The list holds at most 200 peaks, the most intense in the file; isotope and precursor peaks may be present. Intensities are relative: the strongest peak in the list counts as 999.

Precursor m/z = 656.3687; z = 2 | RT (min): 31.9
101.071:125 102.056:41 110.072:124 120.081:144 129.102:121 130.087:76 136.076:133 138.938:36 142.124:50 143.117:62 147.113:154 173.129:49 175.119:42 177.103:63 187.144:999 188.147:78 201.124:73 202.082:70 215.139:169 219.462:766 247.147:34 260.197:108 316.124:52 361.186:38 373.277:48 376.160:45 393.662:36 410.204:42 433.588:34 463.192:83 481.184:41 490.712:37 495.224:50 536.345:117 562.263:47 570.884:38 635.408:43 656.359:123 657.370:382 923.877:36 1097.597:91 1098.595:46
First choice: TLSNNFVYIIK
Estimated confidence: 99%
PTMs: none; Backbone bonds with an ion: 6 of 10; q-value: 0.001; Taxon: Plasmodium falciparum; Order not fixed by the main ion series: T1-L2, S3-F6
Marked peaks: Imm-F = 120.08, y1-H2O = 129.10, y1-NH3 = 130.09, Imm-Y = 136.08, y1 = 147.11, internal LS-CO = 173.13, a2 = 187.14, a2 iso1 = 188.15, internal LS = 201.12, internal SN = 202.08, b2 = 215.14, y2 = 260.20, internal SNN = 316.12, internal NFV = 361.19, y3 = 373.28, internal NNF = 376.16, internal FVY = 410.20, internal SNNF = 463.19, y4 = 536.35, y5 = 635.41, y9 = 1097.60, y9 iso1 = 1098.60

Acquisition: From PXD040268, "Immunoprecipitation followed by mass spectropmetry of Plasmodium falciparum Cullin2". Sample source (organism): Plasmodium falciparum 3D7. Saponin-isolated parasites lysed in NP-40 buffer, anti-HA immunoprecipitation with protein A/G beads, SDS elution, in-gel stacking, trypsin digestion; LC-MS/MS on Q Exactive HF with HCD fragmentation. Sample details: material: asexual blood-stage parasites (saponin-isolated); genotype: PfCullin-2-cDDHA knock-in (HA-tagged); treatment: bait PfCullin-2-HA; extract: anti-HA immunoprecipitate. Proteins were proteolysed with trypsin. Fragmentation by HCD; spectra measured on Q Exactive HF.